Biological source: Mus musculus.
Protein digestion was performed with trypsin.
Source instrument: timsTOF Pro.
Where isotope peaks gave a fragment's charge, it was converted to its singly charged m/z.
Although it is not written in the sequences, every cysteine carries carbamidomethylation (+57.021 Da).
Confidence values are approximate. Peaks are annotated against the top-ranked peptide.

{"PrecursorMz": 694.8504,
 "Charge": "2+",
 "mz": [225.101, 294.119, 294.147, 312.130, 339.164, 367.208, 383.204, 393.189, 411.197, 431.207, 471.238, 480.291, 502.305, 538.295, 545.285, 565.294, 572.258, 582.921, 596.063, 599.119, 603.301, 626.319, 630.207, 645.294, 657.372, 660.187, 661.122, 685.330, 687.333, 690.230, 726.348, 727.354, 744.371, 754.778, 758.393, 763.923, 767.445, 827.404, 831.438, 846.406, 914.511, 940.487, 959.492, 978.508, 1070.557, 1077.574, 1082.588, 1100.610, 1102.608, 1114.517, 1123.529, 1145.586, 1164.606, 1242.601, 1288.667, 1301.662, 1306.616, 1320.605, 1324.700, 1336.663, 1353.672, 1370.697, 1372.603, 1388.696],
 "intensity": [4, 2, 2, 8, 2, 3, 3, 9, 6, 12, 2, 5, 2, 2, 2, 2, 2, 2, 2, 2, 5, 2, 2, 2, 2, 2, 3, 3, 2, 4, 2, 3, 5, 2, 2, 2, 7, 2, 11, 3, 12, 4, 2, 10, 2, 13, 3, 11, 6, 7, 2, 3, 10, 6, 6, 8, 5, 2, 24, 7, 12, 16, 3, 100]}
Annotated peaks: y2 = 294.147 | y3 = 431.207 | y7 = 831.438 | y8 = 978.508 | y9 = 1077.574 | y10 = 1164.606 | y11 = 1301.662 | b2 = 225.101 | b3 = 312.130 | b4 = 411.197 | b6 = 645.294 | b7 = 744.371 | b11 = 1242.601 | y3-CH4SO = 367.208 | y4-CH4SO = 480.291 | y7-CH4SO = 767.445 | y8-CH4SO = 914.511 | y10-CH4SO = 1100.610 | b3-H2O = 294.119 | b4-H2O = 393.189 | b7-H2O = 726.348 | b8-H2O = 827.404 | b9-H2O = 940.487 | a4 = 383.204 | p = 1388.696 | int. HSVF = 471.238
Top candidate: SHSVFSVTIHM(ox)K
Certainty: 99%
Modifications: oxidation on M11; Formula: C61H97N17O18S; Calculated monoisotopic mass: 1387.6918 Da; Error: -4.0 ppm; Cleavages seen: 10 of 11; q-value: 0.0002; Species: Mus musculus; Neutral mass: 1387.686 Da